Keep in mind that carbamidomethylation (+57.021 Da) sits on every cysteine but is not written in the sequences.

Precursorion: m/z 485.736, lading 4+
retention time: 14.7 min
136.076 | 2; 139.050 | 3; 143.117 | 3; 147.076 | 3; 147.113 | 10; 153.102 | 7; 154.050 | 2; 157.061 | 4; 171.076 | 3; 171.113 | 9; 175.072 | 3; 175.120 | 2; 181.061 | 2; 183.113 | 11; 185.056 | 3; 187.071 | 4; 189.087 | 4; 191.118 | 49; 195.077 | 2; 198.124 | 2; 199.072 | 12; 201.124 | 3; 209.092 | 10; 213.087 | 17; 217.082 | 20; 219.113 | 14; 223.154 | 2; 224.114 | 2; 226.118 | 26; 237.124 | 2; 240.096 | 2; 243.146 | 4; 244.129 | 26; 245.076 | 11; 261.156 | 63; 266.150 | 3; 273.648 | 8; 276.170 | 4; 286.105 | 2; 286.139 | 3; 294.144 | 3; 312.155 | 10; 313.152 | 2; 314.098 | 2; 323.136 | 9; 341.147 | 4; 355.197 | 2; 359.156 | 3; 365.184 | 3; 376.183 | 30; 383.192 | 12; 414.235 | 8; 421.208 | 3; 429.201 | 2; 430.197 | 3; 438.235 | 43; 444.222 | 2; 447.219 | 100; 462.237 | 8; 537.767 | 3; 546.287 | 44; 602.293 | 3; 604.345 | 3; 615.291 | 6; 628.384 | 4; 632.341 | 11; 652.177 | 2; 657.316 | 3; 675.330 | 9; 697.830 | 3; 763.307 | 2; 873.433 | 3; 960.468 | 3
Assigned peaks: 143.117 is internal-GL-CO, 147.076 is internal-SS-CO, 147.113 is y1, 157.061 is internal-SS-H2O, 171.113 is internal-GL, 175.072 is internal-SS, 187.071 is internal-AD, 189.087 is internal-ES-CO, 191.118 is a2, 199.072 is internal-ES-H2O, 217.082 is internal-ES, 219.113 is b2, 224.114 is y4 2+, 243.146 is y2-H2O, 244.129 is y2-NH3, 245.076 is internal-DE, 261.156 is y2, 273.648 is y5 2+, 276.170 is internal-FK, 286.139 is internal-DGL, 359.156 is y3-NH3, 376.183 is y3, 414.235 is internal-KDGL, 430.197 is y4-NH3, 438.235 is b8 2+, 444.222 is b4-H2O, 447.219 is y4, 462.237 is b4, 546.287 is y5, 604.345 is a6, 632.341 is b6, 657.316 is y6-H2O, 675.330 is y6, 697.830 is b13 2+
Match: AFKDGLKDESSSEVADNK [99%]
Backbone bonds with an ion: 10 of 17 | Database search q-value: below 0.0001

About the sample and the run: Sampled organism(s): Caulobacter vibrioides. Sample conditions: strain: NA1000 derivative; material: cells; extract: anti-FLAG co-immunoprecipitation after formaldehyde crosslinking. Enzymatic digestion was performed using trypsin. Instrument: Q Exactive Plus; fragmentation: HCD.